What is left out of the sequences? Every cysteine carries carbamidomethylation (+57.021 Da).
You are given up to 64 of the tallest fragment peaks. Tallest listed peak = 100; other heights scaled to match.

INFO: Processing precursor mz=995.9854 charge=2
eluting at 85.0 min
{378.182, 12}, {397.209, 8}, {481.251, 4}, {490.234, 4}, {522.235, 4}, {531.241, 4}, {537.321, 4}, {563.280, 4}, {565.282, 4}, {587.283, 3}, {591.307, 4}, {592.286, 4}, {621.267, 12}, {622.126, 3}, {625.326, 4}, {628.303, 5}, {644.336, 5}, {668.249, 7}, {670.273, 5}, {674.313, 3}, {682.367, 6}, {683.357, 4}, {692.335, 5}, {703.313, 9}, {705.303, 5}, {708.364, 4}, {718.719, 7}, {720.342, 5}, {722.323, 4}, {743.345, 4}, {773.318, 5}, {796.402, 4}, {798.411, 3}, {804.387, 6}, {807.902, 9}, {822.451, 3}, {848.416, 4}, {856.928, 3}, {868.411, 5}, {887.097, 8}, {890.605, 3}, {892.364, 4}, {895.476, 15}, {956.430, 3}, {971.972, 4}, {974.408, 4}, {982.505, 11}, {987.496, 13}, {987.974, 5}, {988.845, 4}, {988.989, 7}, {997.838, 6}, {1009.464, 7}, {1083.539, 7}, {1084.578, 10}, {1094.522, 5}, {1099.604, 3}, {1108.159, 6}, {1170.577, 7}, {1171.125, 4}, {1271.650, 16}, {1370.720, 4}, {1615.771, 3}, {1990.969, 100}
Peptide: FMVDQVTSTSVNFNVFR (prob. 99%)
Calculated monoisotopic mass: 1989.9618 Da
Intensity explained: 50%
Cleavages seen: 10 of 16
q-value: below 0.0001
From protein: RagB/SusD domain protein (Fjoh_0404, A5FMX2)
Taxon: Flavobacterium johnsoniae
Precursor neutral mass: 1989.956 Da
Fragment annotation:
ion	m/z
b(3)	378.18
b(5)	621.27
y(5)	682.37
a(6)	692.34
b(6)-NH3	703.31
b(6)	720.34
y(6)	796.40
y(15)-NH3 2+	848.42
y(15) 2+	856.93
y(7)	895.48
y(8)	982.51
b(9)	1009.46
y(9)	1083.54
y(10)	1170.58
y(11)	1271.65
y(12)	1370.72
parent	1990.97

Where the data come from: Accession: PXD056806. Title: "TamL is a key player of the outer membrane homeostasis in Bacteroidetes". Material from Flavobacterium johnsoniae was analysed. Proteins were digested with trypsin. Mass spectrometer: timsTOF Pro.